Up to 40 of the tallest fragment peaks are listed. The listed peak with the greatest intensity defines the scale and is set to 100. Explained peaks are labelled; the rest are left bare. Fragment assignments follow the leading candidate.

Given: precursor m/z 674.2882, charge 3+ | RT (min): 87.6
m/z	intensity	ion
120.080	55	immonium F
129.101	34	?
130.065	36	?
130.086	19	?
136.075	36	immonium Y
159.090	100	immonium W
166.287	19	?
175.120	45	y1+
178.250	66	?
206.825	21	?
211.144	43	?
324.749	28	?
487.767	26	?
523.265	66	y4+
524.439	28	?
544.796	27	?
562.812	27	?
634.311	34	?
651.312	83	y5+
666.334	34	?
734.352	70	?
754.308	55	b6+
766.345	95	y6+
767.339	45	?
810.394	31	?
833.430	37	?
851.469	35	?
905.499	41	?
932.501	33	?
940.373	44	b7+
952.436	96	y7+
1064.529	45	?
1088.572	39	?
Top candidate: KDSEFM[Oxidation]WEWDQGYQR
Certainty: 99%
Mods: oxidation on M6
Molecular formula: C90H121N23O29S
Mass error: +0.3 ppm
Cleavages seen: 7 of 14
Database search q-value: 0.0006
Neutral mass: 2019.843 Da

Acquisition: Conditions of this sample: organism: Saccharomyces cerevisiae. The protein sample was treated with trypsin for digestion. Fragmentation method: HCD.